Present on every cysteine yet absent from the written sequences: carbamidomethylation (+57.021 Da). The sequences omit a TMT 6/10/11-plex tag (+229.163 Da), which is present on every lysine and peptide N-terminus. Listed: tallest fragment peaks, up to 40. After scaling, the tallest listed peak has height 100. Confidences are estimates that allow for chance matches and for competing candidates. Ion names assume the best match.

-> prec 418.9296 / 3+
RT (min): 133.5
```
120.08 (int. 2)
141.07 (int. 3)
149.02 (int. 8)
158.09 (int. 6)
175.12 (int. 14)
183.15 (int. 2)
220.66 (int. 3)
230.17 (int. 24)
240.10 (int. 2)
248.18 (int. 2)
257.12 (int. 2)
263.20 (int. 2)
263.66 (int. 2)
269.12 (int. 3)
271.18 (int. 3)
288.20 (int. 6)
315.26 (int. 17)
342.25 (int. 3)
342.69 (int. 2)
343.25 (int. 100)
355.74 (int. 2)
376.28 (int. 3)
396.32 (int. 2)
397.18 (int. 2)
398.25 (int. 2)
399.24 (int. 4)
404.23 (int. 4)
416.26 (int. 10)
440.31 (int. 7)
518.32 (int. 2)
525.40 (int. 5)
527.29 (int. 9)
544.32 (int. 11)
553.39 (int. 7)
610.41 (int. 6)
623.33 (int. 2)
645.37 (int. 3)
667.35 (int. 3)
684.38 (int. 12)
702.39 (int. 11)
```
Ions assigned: y1 +R 175.12, y2 +I 288.20, y3 +Q 416.26, y4 +Q 544.32, y5 +T 645.37, y6 +G 702.39, b1 +L 343.25, b2 +P 440.31, b3 +I 553.39, b4 +G 610.41, y1-NH3 158.09, y2-NH3 271.18, y3-H2O 398.25, y3-NH3 399.24, y4-NH3 527.29, y6-H2O 684.38, y6-H2O²⁺ 342.69, a1 315.26, a3 525.40, internal-QQ 257.12, intact tag 230.17
Plausible peptides: {"LPIGTQQIR": 0.99}
Modified residues: only the fixed ones
Molecular formula: C53[13C]4H100N15[15N]O15
Monoisotopic mass: 1253.7659 Da
Intensity explained: 83%
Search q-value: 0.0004
Source protein: Collagen alpha-3(VI) chain (COL6A3, P12111)
Protein positions: 272-280
Organism: Homo sapiens
Precursor neutral mass: 1253.767 Da

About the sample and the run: organism=Homo sapiens. Experimental condition: material: lung tissue; clinical group: never-smoker lung adenocarcinoma without EGFR or ALK alteration; extract: tryptic peptides, high-pH reversed-phase fraction, global proteome; fraction: 18. The digesting enzyme was trypsin. Acquired on Q Exactive with HCD.